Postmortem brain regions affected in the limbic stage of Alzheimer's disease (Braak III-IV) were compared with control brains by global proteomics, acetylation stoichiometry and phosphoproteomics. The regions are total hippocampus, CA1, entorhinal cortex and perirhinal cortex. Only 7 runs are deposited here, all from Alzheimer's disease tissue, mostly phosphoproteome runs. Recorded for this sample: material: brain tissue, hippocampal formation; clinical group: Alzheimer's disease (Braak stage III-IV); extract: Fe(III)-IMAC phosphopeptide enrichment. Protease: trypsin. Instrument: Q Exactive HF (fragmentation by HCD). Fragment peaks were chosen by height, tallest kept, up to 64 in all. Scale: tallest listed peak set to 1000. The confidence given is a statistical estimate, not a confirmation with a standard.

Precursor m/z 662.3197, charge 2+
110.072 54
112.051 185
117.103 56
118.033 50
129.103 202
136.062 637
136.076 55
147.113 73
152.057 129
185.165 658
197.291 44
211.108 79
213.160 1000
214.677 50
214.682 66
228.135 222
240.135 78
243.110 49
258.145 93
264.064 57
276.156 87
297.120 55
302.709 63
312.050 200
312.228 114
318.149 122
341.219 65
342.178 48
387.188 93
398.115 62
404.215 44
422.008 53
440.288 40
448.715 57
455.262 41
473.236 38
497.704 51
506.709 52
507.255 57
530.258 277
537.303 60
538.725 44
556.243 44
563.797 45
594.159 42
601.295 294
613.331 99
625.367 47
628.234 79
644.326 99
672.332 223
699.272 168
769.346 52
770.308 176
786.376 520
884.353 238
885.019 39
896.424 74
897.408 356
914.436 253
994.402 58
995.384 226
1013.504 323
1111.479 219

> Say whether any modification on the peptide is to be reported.
Yes; phosphorylation on S9.

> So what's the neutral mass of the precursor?
Subtract 1.00728 from the m/z and multiply the result by 2: 1322.625 Da.

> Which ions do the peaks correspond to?
147.113 y1 | 276.156 y2 | 404.215 y3 | 628.234 y5 | 699.272 y6 | 770.308 y7 | 884.353 y8 | 506.709 y9++ | 1111.479 y10 | 556.243 y10++ | 213.160 b2 | 312.228 b3 | 440.288 b4 | 625.367 b6 | 129.103 y1-H2O | 258.145 y2-H2O | 387.188 y3-NH3 | 473.236 y4-H3PO4 | 530.258 y5-H3PO4 | 601.295 y6-H3PO4 | 672.332 y7-H3PO4 | 786.376 y8-H3PO4 | 914.436 y9-H3PO4 | 994.402 y9-H2O | 995.384 y9-NH3 | 497.704 y9-H2O++ | 1013.504 y10-H3PO4 | 507.255 y10-H3PO4++ | 563.797 y11-H3PO4++ | 537.303 b5-NH3 | 185.165 a2 | 613.331 precursor-H3PO4++ | 228.135 internal VQ | 243.110 internal QN | 341.219 internal LVQ | 342.178 internal VQN | 455.262 internal LVQN

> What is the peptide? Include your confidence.
VLVQNAAGS(+79.97)QEK
Match confidence: 0.99

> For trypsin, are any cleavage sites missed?
No missed sites.

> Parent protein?
Talin-1 (TLN1, Q9Y490), residues 2032 to 2043.

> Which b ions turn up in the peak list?
b2, b3, b4 and b6.

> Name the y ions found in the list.
y1, y2, y3, y5, y6, y7, y8, y9 and y10.